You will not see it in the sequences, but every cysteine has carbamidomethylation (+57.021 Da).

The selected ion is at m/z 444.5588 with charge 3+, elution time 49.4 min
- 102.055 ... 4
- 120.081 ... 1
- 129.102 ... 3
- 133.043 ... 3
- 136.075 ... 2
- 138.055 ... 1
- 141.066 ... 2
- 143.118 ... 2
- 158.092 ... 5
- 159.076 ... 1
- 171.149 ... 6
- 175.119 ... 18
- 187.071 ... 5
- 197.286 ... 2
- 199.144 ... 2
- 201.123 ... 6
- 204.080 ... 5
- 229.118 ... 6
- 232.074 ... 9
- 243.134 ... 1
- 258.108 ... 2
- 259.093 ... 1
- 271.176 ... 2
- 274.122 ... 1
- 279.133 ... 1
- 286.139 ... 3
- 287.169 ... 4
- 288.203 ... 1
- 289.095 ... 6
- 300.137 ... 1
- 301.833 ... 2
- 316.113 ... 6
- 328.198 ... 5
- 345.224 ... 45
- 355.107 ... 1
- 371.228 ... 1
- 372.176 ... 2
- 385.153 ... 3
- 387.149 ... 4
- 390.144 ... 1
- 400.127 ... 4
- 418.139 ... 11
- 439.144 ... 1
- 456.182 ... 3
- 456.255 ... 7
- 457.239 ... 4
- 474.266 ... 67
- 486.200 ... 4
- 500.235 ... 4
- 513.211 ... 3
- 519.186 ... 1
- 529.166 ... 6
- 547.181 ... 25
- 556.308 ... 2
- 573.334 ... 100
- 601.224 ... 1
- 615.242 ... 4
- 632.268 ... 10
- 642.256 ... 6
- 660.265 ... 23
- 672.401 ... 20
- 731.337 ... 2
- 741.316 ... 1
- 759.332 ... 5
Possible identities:
#1 CAGEELVVEGLR 0.99
Mods: only the fixed ones; Molecular formula: C55H94N16O20S; Intensity explained: 91%; Cleavages seen: 10 of 11; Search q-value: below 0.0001; From protein: Rab GDP dissociation inhibitor (SMACR_01701, A0A8S9A132); Taxon: Sordaria macrospora; Neutral mass: 1330.655 Da; Stretches of unproven order: C1-A2
Matched peaks:
- 102.055 ... 4 [immonium E]
- 120.081 ... 1 [?]
- 129.102 ... 3 [?]
- 133.043 ... 3 [a1]
- 136.075 ... 2 [?]
- 138.055 ... 1 [?]
- 141.066 ... 2 [?]
- 143.118 ... 2 [?]
- 158.092 ... 5 [y1-NH3]
- 159.076 ... 1 [int GE-CO]
- 171.149 ... 6 [int VV-CO]
- 175.119 ... 18 [y1]
- 187.071 ... 5 [int GE]
- 197.286 ... 2 [?]
- 199.144 ... 2 [int VV]
- 201.123 ... 6 [int VE-CO]
- 204.080 ... 5 [a2]
- 229.118 ... 6 [int VE]
- 232.074 ... 9 [b2]
- 243.134 ... 1 [int EL]
- 258.108 ... 2 [int AGE]
- 259.093 ... 1 [int EE]
- 271.176 ... 2 [y2-NH3]
- 274.122 ... 1 [?]
- 279.133 ... 1 [?]
- 286.139 ... 3 [int VEG]
- 287.169 ... 4 [y5 2+]
- 288.203 ... 1 [y2]
- 289.095 ... 6 [b3]
- 300.137 ... 1 [?]
- 301.833 ... 2 [?]
- 316.113 ... 6 [int GEE]
- 328.198 ... 5 [y3-NH3]
- 345.224 ... 45 [y3]
- 355.107 ... 1 [?]
- 371.228 ... 1 [?]
- 372.176 ... 2 [int EEL]
- 385.153 ... 3 [?]
- 387.149 ... 4 [int AGEE]
- 390.144 ... 1 [a4]
- 400.127 ... 4 [b4-H2O]
- 418.139 ... 11 [b4]
- 439.144 ... 1 [?]
- 456.182 ... 3 [?]
- 456.255 ... 7 [y4-H2O]
- 457.239 ... 4 [y4-NH3]
- 474.266 ... 67 [y4]
- 486.200 ... 4 [?]
- 500.235 ... 4 [?]
- 513.211 ... 3 [?]
- 519.186 ... 1 [a5]
- 529.166 ... 6 [b5-H2O]
- 547.181 ... 25 [b5]
- 556.308 ... 2 [y5-NH3]
- 573.334 ... 100 [y5]
- 601.224 ... 1 [?]
- 615.242 ... 4 [?]
- 632.268 ... 10 [a6]
- 642.256 ... 6 [b6-H2O]
- 660.265 ... 23 [b6]
- 672.401 ... 20 [y6]
- 731.337 ... 2 [a7]
- 741.316 ... 1 [b7-H2O]
- 759.332 ... 5 [b7]

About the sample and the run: In terms of species, the sample is from Sordaria macrospora. Experimental condition: strain: R19027 (wild type); genotype: wild type; genome: PRJNA391581; material: mycelium; time: 7 days; medium: BMM liquid medium; method: trypsin digestion, pH 8. Digested with trypsin.